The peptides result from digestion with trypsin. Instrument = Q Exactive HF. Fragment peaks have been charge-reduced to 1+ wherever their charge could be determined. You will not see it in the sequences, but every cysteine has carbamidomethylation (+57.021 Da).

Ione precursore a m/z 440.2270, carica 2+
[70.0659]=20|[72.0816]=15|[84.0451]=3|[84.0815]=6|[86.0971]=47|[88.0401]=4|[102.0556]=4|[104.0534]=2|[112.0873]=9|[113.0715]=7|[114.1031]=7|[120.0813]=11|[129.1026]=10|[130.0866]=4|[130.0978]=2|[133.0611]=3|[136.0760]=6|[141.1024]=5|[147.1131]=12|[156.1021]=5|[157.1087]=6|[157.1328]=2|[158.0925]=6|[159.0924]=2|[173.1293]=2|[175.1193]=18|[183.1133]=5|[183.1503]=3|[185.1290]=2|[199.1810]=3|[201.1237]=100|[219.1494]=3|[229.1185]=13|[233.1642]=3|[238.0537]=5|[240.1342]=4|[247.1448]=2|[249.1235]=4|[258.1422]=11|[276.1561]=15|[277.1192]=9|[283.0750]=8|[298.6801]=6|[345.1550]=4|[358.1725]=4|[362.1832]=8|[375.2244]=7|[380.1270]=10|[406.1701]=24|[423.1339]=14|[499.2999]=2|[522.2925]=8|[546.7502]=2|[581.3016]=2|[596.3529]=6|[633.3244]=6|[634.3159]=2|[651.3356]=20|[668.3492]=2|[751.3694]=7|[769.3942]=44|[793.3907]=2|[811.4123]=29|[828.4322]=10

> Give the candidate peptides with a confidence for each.
DIEFVEK, probability 99%

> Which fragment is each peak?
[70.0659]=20 none|[72.0816]=15 imm V|[84.0451]=3 imm E-H2O|[84.0815]=6 imm K-NH3|[86.0971]=47 imm L/I|[88.0401]=4 a1|[102.0556]=4 imm E|[104.0534]=2 none|[112.0873]=9 none|[113.0715]=7 none|[114.1031]=7 none|[120.0813]=11 imm F|[129.1026]=10 y1-H2O|[130.0866]=4 y1-NH3|[130.0978]=2 none|[133.0611]=3 none|[136.0760]=6 none|[141.1024]=5 none|[147.1131]=12 y1|[156.1021]=5 none|[157.1087]=6 none|[157.1328]=2 none|[158.0925]=6 none|[159.0924]=2 none|[173.1293]=2 none|[175.1193]=18 none|[183.1133]=5 none|[183.1503]=3 none|[185.1290]=2 none|[199.1810]=3 none|[201.1237]=100 a2|[219.1494]=3 int. FV-CO|[229.1185]=13 b2|[233.1642]=3 none|[238.0537]=5 none|[240.1342]=4 none|[247.1448]=2 int. FV|[249.1235]=4 int. EF-CO|[258.1422]=11 y2-H2O|[276.1561]=15 y2|[277.1192]=9 int. EF|[283.0750]=8 none|[298.6801]=6 none|[345.1550]=4 none|[358.1725]=4 none|[362.1832]=8 none|[375.2244]=7 y3|[380.1270]=10 none|[406.1701]=24 none|[423.1339]=14 none|[499.2999]=2 none|[522.2925]=8 y4|[546.7502]=2 none|[581.3016]=2 none|[596.3529]=6 none|[633.3244]=6 y5-H2O|[634.3159]=2 none|[651.3356]=20 y5|[668.3492]=2 none|[751.3694]=7 none|[769.3942]=44 none|[793.3907]=2 none|[811.4123]=29 none|[828.4322]=10 none